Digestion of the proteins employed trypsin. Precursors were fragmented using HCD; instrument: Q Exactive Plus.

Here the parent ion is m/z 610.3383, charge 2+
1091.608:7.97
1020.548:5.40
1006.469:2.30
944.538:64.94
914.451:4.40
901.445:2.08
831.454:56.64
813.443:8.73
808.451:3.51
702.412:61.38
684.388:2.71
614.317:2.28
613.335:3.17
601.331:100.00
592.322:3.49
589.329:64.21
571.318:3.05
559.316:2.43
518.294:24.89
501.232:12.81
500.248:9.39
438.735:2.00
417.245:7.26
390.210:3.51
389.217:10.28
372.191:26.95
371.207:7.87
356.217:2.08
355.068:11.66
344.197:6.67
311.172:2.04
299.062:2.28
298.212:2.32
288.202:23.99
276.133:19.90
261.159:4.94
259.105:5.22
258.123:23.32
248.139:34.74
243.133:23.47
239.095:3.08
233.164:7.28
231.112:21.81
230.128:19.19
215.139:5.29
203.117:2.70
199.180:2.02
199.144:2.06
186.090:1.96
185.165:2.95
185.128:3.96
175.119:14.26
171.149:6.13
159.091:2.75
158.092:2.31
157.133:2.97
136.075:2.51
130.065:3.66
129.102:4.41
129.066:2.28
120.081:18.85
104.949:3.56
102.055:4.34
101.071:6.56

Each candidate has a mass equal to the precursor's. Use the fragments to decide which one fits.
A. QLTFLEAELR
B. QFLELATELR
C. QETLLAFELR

Best fit: B

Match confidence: secure, 99%
Fragment ions: y1+ (175.119), y2+ (288.202), y3+ (417.245), y4+ (518.294), y5+ (589.329), y6+ (702.412), y7+ (831.454), y8+ (944.538), y9+ (1091.608), b2+ (276.133), b3+ (389.217), y1-NH3+ (158.092), y5-H2O+ (571.318), y7-H2O+ (813.443), b2-H2O+ (258.123), b2-NH3+ (259.105), b3-H2O+ (371.207), b3-NH3+ (372.191), b4-H2O+ (500.248), b4-NH3+ (501.232), b5-H2O+ (613.335), b5-NH3+ (614.317), b8-H2O+ (914.451), a1+ (101.071), a2+ (248.139), prec-H2O++ (601.331), int(LA-CO) (157.133), int(LA) (185.128), int(LE-CO) (215.139), int(FL-CO) (233.164), int(LE) (243.133), int(FL) (261.159), int(LEL) (356.217), imm(E) (102.055), imm(F) (120.081)